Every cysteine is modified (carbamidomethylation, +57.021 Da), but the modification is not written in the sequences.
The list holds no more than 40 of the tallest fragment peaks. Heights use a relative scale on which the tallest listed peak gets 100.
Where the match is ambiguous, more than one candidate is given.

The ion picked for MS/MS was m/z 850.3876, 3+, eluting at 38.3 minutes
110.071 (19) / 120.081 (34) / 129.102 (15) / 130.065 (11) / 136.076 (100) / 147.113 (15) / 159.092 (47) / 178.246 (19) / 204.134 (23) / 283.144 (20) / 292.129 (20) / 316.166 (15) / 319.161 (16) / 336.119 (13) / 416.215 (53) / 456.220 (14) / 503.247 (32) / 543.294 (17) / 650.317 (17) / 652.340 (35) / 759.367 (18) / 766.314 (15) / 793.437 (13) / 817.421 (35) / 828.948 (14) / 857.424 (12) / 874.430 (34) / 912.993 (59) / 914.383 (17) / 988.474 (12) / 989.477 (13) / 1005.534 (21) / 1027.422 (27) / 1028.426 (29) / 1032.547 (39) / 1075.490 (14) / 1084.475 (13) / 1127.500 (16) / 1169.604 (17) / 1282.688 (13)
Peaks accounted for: 147.113 (y1+), 204.134 (y2+), 319.161 (y3+), 416.215 (y4+), 503.247 (y5+), 650.317 (y6+), 766.314 (b7+), 1027.422 (b9+), 129.102 (y1-H2O+), 336.119 (GYD internal), 110.071 (immonium H), 120.081 (immonium F), 136.076 (immonium Y), 1028.426 (b9+ isotope)
Sequence: VNHQDGDFNVGYDVNPKFSPDGK
Confidence in the match: 90%
PTMs: none | Monoisotopic mass: 2548.1619 Da | Precursor mass error: -8.2 ppm | Share of listed intensity explained: 42% | Backbone bonds with an ion: 8 of 22 | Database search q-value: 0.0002

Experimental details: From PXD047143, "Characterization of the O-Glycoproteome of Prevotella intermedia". The analysed material came from Prevotella intermedia ATCC 25611 = DSM 20706. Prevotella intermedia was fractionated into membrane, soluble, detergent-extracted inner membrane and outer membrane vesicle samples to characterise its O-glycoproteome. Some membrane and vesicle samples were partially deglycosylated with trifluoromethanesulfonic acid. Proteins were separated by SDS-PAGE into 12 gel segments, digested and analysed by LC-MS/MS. Sample conditions: strain: ATCC 25611. Digestion: trypsin. The experiment used Orbitrap Fusion Lumos as its mass spectrometer.